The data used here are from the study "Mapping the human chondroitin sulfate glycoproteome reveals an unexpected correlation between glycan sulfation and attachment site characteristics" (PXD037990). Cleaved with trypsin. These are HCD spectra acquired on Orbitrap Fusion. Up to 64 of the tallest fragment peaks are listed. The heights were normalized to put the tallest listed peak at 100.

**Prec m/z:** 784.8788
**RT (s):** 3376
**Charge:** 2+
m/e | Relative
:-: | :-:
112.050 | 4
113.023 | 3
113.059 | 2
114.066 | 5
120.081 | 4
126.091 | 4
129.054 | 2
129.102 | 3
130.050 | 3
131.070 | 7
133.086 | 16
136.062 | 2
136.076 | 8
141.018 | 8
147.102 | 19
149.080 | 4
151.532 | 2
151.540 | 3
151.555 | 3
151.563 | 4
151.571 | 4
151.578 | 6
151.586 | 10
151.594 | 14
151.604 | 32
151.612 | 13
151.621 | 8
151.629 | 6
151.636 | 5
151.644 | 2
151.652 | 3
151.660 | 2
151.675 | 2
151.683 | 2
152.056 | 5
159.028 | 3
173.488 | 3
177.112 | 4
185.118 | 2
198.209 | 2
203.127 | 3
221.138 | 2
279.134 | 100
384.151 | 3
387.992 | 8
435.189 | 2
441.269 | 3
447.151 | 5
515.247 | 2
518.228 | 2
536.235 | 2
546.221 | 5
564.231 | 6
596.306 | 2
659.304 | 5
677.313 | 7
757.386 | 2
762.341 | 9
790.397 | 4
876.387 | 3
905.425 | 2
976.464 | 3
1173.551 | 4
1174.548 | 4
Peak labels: Imm-Y at 136.076 | y2 at 279.134 | int. GYDV at 435.189 | int. DVIL at 441.269 | b4-H2O at 447.151 | a5 at 536.235 | b5-H2O at 546.221 | b5 at 564.231 | b6-H2O at 659.304 | b6 at 677.313 | b7 at 790.397 | b8 at 905.425 | b9 at 976.464 | b11-H2O at 1173.551 | b11-H2O isotope at 1174.548
Putative IDs:
1) EGYDVILDANTVPY, 0.90
PTMs: none
Theoretical neutral mass: 1567.7406 Da
Precursor neutral mass: 1567.743 Da
Peptide ends: one end was not made by the enzyme
Order not fixed by the main ion series: E1-V5, N10-V12, P13-Y14